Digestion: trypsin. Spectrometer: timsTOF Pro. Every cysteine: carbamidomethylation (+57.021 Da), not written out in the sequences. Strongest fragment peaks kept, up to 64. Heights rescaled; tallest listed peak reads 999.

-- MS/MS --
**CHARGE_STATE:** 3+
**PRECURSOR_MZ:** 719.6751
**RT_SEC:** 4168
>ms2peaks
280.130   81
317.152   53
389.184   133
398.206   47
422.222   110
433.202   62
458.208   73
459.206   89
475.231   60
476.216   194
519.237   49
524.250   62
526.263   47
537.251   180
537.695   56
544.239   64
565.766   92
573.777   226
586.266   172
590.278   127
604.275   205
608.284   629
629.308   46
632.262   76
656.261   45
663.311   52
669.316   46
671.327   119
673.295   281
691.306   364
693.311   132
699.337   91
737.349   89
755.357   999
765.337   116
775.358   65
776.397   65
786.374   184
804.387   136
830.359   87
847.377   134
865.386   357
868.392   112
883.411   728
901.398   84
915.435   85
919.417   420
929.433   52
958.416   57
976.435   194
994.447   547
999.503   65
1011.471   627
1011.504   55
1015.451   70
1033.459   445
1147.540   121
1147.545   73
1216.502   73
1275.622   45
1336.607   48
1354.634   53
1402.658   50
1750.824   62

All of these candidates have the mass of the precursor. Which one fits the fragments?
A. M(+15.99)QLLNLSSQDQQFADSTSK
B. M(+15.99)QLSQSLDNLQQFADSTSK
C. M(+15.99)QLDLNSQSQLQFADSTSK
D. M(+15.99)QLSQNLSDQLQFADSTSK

B, M(+15.99)QLSQSLDNLQQFADSTSK.

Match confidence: very strong
Peak identities:
389.184  b3
422.222  y4
433.202  y8-H2O 2+
458.208  b4-H2O
475.231  int QQFA
476.216  b4
519.237  y5-H2O
537.251  y5
586.266  b5-H2O
590.278  y6-H2O
604.275  b5
608.284  y6
663.311  a6
673.295  b6-H2O
691.306  b6
737.349  y7-H2O
755.357  y7
776.397  a7
786.374  b7-H2O
804.387  b7
883.411  y8
901.398  b8-H2O
919.417  b8
994.447  y9-NH3
1011.471  y9
1015.451  b9-H2O
1033.459  b9
1336.607  y12-NH3
1402.658  b12
1750.824  y16-H2O